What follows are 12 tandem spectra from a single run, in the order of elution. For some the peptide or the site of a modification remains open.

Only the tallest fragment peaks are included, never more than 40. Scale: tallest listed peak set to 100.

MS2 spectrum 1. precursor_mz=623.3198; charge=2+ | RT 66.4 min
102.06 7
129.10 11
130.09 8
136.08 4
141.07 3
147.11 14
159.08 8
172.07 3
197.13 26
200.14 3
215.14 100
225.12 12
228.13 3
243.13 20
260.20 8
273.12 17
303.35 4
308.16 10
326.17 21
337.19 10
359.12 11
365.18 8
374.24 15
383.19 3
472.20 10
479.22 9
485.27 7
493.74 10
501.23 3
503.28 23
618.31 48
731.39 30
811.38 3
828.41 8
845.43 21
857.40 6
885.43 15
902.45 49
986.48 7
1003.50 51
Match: not identified
Observed mass: 1244.625 Da

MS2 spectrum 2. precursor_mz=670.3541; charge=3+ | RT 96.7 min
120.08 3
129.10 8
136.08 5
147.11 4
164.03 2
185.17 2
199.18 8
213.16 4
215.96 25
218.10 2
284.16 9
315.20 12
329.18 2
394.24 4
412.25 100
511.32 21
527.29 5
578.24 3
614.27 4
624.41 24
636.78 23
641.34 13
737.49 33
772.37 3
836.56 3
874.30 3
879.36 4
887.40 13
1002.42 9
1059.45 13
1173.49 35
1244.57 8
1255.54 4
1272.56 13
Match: RQLD[Methyl]NMDDGNVIIVPPAK (confidence 65%); R[Methyl]QLDNMDDGNVIIVPPAK (confidence 25%)
Observed mass: 2008.040 Da
Labelled peaks (top candidate): 147.11 y1; 315.20 y3; 412.25 y4; 511.32 y5; 624.41 y6; 737.49 y7; 836.56 y8; 527.29 b4; 641.34 b5; 772.37 b6; 887.40 b7; 1002.42 b8; 1059.45 b9; 1173.49 b10; 1272.56 b11; 636.78 b11 2+; 129.10 y1-H2O; 394.24 y4-H2O; 578.24 b10-H2O 2+; 1255.54 b11-NH3; 1244.57 a11; 185.17 int. VI-CO; 213.16 int. VI

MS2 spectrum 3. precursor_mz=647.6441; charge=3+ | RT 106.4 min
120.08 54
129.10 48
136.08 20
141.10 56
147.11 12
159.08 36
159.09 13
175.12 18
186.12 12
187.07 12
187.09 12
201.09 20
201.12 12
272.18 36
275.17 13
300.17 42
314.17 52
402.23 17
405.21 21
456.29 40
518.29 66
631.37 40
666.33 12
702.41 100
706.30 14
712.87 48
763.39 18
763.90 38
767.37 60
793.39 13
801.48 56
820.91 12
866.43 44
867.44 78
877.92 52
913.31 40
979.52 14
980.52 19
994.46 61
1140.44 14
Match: GENDTGSTEVQVALITER with a sodium ion in place of a proton (+21.982 Da) (unlocalised) (confidence 90%)
Observed mass: 1939.910 Da
Labelled peaks: 175.12 y1; 405.21 y3; 518.29 y4; 631.37 y5; 702.41 y6; 801.48 y7; 712.87 y13 2+; 763.39 y14 2+; 820.91 y15 2+; 877.92 y16 2+; 187.07 b2; 913.31 b9; 1140.44 b11; 159.08 a2

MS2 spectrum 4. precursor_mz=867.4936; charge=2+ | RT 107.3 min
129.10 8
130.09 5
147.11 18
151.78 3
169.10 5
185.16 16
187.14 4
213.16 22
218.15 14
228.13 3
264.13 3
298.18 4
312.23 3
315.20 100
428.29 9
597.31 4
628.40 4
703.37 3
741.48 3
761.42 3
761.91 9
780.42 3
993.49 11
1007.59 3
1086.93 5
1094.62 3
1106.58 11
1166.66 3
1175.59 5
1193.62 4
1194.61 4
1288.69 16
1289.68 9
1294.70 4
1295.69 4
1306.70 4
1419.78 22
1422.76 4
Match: no peptide assigned
Observed mass: 1732.973 Da

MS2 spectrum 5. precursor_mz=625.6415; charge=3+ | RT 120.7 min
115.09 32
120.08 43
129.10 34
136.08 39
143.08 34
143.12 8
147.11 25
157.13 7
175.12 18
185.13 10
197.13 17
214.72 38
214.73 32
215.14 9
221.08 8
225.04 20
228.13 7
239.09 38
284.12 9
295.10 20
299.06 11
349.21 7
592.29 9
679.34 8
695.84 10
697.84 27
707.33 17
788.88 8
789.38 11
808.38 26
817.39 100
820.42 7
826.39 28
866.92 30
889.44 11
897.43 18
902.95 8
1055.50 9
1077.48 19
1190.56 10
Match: AAVGADSIISAASFQDTTK + a sodium ion in place of a proton (+21.982 Da) (site open) (confidence 90%)
Observed mass: 1873.903 Da
Labelled peaks: 147.11 y1; 349.21 y3; 592.29 y5; 826.39 y7; 897.43 y8; 1055.50 y10; 788.88 y15 2+; 817.39 y16 2+; 866.92 y17 2+; 143.08 b2; 707.33 b8; 820.42 b9; 129.10 y1-H2O; 808.38 y7-H2O; 889.44 b10-H2O; 115.09 a2; 679.34 a8; 228.13 int. AVG; 120.08 F immonium; 789.38 y15 2+ 13C

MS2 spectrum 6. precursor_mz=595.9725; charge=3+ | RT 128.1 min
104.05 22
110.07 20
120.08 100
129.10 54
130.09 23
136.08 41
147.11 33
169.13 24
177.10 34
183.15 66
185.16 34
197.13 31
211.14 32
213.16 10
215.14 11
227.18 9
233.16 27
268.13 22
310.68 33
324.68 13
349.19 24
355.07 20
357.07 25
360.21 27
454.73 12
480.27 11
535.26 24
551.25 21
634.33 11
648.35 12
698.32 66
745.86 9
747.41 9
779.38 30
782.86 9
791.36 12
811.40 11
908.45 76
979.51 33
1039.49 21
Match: VPVGSHGIMPIFSDAMK (confidence 99%)
Monoisotopic mass: 1784.8953 Da; Intensity explained: 63%; Observed mass: 1784.896 Da; Cleavage: one end was not made by the enzyme
Labelled peaks: 147.11 y1; 349.19 y3; 551.25 y5; 698.32 y6; 811.40 y7; 908.45 y8; 454.73 y8 2+; 1039.49 y9; 745.86 y14 2+; 197.13 b2; 634.33 b7; 747.41 b8; 129.10 y1-H2O; 130.09 y1-NH3; 169.13 a2; 183.15 int. PI-CO; 211.14 int. PI; 535.26 int. PVGSHG; 104.05 M immonium; 110.07 H immonium; 120.08 F immonium

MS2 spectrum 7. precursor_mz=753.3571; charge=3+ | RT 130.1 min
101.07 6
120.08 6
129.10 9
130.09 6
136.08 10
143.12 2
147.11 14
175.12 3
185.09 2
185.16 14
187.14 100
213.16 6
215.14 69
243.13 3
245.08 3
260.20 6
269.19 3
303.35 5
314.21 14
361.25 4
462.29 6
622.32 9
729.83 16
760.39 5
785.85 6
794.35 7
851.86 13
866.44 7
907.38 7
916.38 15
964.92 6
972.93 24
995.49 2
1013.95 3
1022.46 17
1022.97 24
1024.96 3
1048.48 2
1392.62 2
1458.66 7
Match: TLVLEDEPETNELMC[Carbamidomethyl]TTLK + a sodium ion in place of a proton (+21.982 Da) (site open) (confidence 90%)
Observed mass: 2257.049 Da
Labelled peaks: 147.11 y1; 260.20 y2; 361.25 y3; 462.29 y4; 622.32 y5; 866.44 y7; 995.49 y8; 1458.66 y12; 729.83 y12 2+; 794.35 y13 2+; 851.86 y14 2+; 916.38 y15 2+; 972.93 y16 2+; 1022.46 y17 2+; 215.14 b2; 314.21 b3; 1048.48 b9; 1392.62 b12; 129.10 y1-H2O; 130.09 y1-NH3; 785.85 y13-NH3 2+; 907.38 y15-H2O 2+; 1013.95 y17-NH3 2+; 187.14 a2; 185.16 int. LV-CO; 213.16 int. LV; 243.13 int. LE; 245.08 int. ED; 1022.97 y17 2+ 13C

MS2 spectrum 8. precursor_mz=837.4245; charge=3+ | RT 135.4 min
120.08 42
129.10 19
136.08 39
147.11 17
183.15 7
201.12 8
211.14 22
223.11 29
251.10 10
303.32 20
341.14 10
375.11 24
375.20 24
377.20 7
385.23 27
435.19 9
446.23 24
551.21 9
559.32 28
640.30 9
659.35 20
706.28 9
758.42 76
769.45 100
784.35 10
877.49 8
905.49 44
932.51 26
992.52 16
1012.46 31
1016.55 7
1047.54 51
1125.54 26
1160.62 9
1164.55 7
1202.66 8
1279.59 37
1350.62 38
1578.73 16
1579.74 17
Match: RPD[Methyl]LYVFSGDDAIDYPILANGGK (confidence 65%); R[Methyl]PDLYVFSGDDAIDYPILANGGK (confidence 20%)
Observed mass: 2509.252 Da
Labelled peaks (top candidate): 147.11 y1; 375.20 y4; 446.23 y5; 559.32 y6; 769.45 y8; 385.23 y8 2+; 932.51 y9; 1047.54 y10; 1160.62 y11; 659.35 b5; 758.42 b6; 905.49 b7; 992.52 b8; 1164.55 b10; 1279.59 b11; 640.30 b11 2+; 1350.62 b12; 1578.73 b14; 1125.54 b20 2+; 129.10 y1-H2O; 877.49 a7; 183.15 int. PI-CO; 211.14 int. PI; 375.11 int. SGDD; 120.08 F immonium; 136.08 Y immonium; 1579.74 b14 13C

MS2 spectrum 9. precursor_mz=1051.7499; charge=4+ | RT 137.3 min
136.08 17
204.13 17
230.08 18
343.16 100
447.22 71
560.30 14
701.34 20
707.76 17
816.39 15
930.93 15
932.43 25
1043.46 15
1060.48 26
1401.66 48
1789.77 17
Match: NDIVC[Carbamidomethyl]TLGGTEVNVGDTAPVTTVVNC[Carbamidomethyl]NPMLQDEQIGGEGK selected as M+2 (confidence 90%)
Monoisotopic mass: 4200.9613 Da; Intensity explained: 89%; Observed mass: 4202.970 Da (M+2 peak)
Labelled peaks: 204.13 y2; 447.22 y5; 560.30 y6; 932.43 y9; 1060.48 y10; 1401.66 y13; 701.34 y13 2+; 1789.77 y16; 230.08 b2; 343.16 b3; 816.39 b7; 1043.46 y10-NH3

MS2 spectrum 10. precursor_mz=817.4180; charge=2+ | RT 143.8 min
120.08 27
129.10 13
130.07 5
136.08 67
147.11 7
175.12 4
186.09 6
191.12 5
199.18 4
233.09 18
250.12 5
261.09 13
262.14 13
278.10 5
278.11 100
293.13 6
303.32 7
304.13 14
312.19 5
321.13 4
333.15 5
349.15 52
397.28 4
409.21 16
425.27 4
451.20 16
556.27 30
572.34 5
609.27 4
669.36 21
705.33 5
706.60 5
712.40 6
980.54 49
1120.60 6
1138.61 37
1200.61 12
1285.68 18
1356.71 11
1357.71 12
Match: no reliable match
Observed mass: 1632.821 Da

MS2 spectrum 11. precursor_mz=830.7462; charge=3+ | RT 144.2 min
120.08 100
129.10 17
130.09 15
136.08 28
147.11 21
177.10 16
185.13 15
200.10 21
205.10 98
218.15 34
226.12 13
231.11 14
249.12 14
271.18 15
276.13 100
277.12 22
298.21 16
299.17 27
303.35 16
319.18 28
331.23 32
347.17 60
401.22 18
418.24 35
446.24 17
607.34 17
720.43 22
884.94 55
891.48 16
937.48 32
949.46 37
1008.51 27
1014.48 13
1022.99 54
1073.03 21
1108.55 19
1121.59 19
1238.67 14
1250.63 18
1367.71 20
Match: FGAAVFEGTNEEEFNKLFT[Formyl]LAK (confidence 85%)
Monoisotopic mass: 2489.2115 Da; Intensity explained: 77%; Observed mass: 2489.217 Da
Labelled peaks: 147.11 y1; 218.15 y2; 331.23 y3; 607.34 y5; 720.43 y6; 1238.67 y10; 1367.71 y11; 884.94 y15 2+; 949.46 y16 2+; 1022.99 y17 2+; 205.10 b2; 276.13 b3; 347.17 b4; 446.24 b5; 129.10 y1-H2O; 130.09 y1-NH3; 1014.48 y17-NH3 2+; 177.10 a2; 319.18 a4; 418.24 a5; 185.13 int. LA; 200.10 int. GAA; 249.12 int. FE-CO; 277.12 int. FE; 299.17 int. GAAV; 120.08 F immonium

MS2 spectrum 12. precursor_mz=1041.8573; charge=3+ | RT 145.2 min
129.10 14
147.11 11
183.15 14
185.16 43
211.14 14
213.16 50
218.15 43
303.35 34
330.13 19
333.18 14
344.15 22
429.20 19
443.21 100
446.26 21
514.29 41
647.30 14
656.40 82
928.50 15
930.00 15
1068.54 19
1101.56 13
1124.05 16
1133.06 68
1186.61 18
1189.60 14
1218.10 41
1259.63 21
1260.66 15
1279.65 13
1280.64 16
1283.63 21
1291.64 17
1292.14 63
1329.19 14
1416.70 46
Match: no peptide assigned
Observed mass: 3122.550 Da

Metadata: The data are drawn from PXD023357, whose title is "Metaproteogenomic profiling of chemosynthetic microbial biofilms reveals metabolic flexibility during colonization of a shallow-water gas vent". Experimental condition: organism: microbial mat metagenome (Epsilon- and Gammaproteobacteria); material: filamentous microbial biofilm; setting: shallow-water marine gas vent, about 3 m depth; extract: total protein, Laemmli buffer and urea, in-gel trypsin digest; method: label-free nanoLC-MS/MS, C18, Q Exactive HF, data-dependent acquisition. Protease for the digest: trypsin.